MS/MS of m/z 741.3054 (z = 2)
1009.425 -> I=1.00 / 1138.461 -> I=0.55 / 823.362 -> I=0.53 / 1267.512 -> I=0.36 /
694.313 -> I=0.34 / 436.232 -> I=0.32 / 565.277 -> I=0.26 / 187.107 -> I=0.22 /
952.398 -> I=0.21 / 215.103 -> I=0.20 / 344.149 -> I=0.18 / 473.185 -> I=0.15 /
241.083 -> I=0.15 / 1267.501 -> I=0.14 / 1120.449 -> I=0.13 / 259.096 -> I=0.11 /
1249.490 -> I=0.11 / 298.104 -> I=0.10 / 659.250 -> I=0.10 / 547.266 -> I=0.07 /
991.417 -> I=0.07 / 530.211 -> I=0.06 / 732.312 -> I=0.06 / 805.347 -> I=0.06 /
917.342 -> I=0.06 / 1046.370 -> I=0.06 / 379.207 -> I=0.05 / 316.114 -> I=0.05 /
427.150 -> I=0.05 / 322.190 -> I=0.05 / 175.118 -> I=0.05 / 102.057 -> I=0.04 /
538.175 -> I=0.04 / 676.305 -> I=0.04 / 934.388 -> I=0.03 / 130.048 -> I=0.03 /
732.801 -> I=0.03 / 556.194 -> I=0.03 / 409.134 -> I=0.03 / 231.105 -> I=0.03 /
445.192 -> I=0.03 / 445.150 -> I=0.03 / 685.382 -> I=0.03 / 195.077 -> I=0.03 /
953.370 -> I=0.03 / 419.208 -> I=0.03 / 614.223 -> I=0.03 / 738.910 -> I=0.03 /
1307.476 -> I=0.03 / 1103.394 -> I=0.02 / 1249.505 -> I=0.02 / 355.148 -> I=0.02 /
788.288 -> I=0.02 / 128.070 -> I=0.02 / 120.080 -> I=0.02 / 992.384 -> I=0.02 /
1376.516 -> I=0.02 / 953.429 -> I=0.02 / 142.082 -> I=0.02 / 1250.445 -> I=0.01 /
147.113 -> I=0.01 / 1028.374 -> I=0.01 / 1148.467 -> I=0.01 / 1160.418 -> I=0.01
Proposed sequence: DVEEGEEEEGGFR, probability 99%
Modifications: none | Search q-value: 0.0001 | Neutral mass: 1480.596 Da | Order not shown by the fragments: D1-V2
Identified fragments: 120.080 (immonium F) | 175.118 (y1) | 187.107 (a2) | 215.103 (b2) | 298.104 (internal EEG-H2O) | 316.114 (internal EEG) | 322.190 (y2) | 344.149 (b3) | 379.207 (y3) | 419.208 (y4-NH3) | 436.232 (y4) | 445.192 (a4) | 473.185 (b4) | 530.211 (b5) | 547.266 (y5-H2O) | 565.277 (y5) | 659.250 (b6) | 676.305 (y6-H2O) | 694.313 (y6) | 732.312 (precursor-H2O^2+) | 732.801 (precursor-NH3^2+) | 788.288 (b7) | 805.347 (y7-H2O) | 823.362 (y7) | 917.342 (b8) | 934.388 (y8-H2O) | 952.398 (y8) | 991.417 (y9-H2O) | 992.384 (y9-NH3) | 1009.425 (y9) | 1028.374 (b9-H2O) | 1046.370 (b9) | 1103.394 (b10) | 1120.449 (y10-H2O) | 1138.461 (y10) | 1160.418 (b11) | 1249.490 (y11-H2O) | 1267.512 (y11) | 1307.476 (b12)

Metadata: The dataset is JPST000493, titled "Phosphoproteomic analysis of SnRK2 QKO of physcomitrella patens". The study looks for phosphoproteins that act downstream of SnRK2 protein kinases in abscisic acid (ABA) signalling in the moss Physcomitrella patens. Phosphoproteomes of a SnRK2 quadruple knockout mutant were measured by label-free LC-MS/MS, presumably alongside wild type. Recorded for this sample: organism: Physcomitrella patens. The enzyme used for digestion was trypsin. Source instrument: TripleTOF 5600.